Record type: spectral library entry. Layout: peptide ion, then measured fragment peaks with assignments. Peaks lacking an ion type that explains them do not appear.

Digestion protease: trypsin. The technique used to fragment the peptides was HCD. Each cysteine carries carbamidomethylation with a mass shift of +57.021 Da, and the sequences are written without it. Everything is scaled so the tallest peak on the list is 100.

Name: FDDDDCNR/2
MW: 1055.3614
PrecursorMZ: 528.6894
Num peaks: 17
87.056 2 immonium N
88.040 3 immonium D
112.087 4 immonium R-NH3
120.081 100 immonium F
158.093 2 y1-NH3
175.119 15 y1
235.108 15 a2
263.103 5 b2
272.136 2 y2-NH3
378.128 1 b3
432.164 2 y3-NH3
449.193 10 y3
564.222 12 y4
679.246 10 y5
794.272 21 y6
891.293 3 y7-H2O
909.302 19 y7
Match probability: 99%

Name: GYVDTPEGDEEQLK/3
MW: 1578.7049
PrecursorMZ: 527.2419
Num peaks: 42
129.103 20 y1-H2O
130.087 15 y1-NH3
136.076 100 immonium Y
147.113 29 y1
173.056 7 internal GD
181.098 4 internal TP-H2O
187.108 6 internal VD-CO
189.087 8 internal DT-CO
193.098 97 a2
199.108 17 internal TP
215.103 17 internal VD
217.082 23 internal DT
221.092 38 b2
227.103 19 internal PE
240.098 6 internal EQ-H2O
241.082 4 internal EE-H2O
245.077 5 internal DE
258.109 5 internal EQ
259.094 5 internal EE
260.197 16 y2
284.125 5 internal PEG
316.152 9 internal VDT
320.162 6 b3
369.141 8 internal EEQ-H2O
370.245 7 y3-H2O
371.229 12 y3-NH3
387.153 5 internal EEQ
388.254 8 y3
431.141 6 internal EGDE
499.285 6 y4-H2O
513.741 11 y9-H2O^2
517.300 14 y4
522.746 26 y9^2
536.236 19 b5
564.271 8 y10-H2O^2
628.333 9 y5-H2O
646.341 25 y5
761.371 10 y6
818.390 45 y7
929.423 14 y8-H2O
947.432 15 y8
1044.488 15 y9
Match probability: 99%

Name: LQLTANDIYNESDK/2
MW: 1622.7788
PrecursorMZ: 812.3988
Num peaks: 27
129.103 10 y1-H2O
130.086 5 y1-NH3
136.076 8 immonium Y
147.113 9 y1
173.092 4 internal TA
187.145 7 internal LT-CO
197.129 9 internal LT-H2O
214.155 10 a2
215.139 5 internal LT
225.123 25 b2-NH3
242.150 100 b2
301.115 5 internal AND
343.162 4 internal NDI
349.171 12 y3
355.234 9 b3
478.215 6 y4
592.259 26 y5
755.322 34 y6
868.406 14 y7
983.431 11 y8
1097.474 17 y9
1168.514 22 y10
1252.539 4 y11-NH3
1269.562 37 y11
1364.643 4 y12-H2O
1365.641 5 y12-H2O 13C
1382.643 37 y12
Match probability: 99%

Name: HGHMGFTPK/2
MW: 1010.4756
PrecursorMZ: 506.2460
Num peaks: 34
70.066 38 immonium P
74.061 5 immonium T
84.082 31 immonium K-NH3
101.108 7 immonium K
110.072 100 immonium H
120.081 7 immonium F
129.103 35 y1-H2O
130.087 17 y1-NH3
147.113 37 y1
167.093 11 a2
195.088 48 b2
226.155 17 y2-H2O
244.166 67 y2
260.608 3 b5^2
269.106 4 internal HM
314.137 20 b3-H2O
326.130 6 internal GHM
332.147 7 b3
334.142 5 b6^2
345.214 5 y3
375.660 5 b7-H2O^2
409.204 4 y7^2
437.715 4 y8^2
463.185 4 b4
497.245 14 prec-H2O^2
520.208 5 b5
549.304 5 y5
667.280 9 b6
680.347 7 y6
740.331 4 a7
750.316 12 b7-H2O
768.328 5 b7
817.404 8 y7
874.432 9 y8
Match probability: 99%

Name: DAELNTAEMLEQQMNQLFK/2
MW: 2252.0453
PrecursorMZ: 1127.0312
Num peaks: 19
159.077 20 a2
187.072 48 b2
201.088 13 internal AE
216.098 14 internal NT
243.134 21 internal EL
258.110 19 internal EQ
294.183 34 y2
316.115 100 b3
329.181 17 internal LNT
407.264 21 y3
535.321 31 y4
649.367 37 y5
780.410 29 y6
1036.533 27 y8
1165.558 52 y9
1278.646 46 y10
1409.693 61 y11
1538.735 51 y12
1710.803 35 y14
Match probability: 99%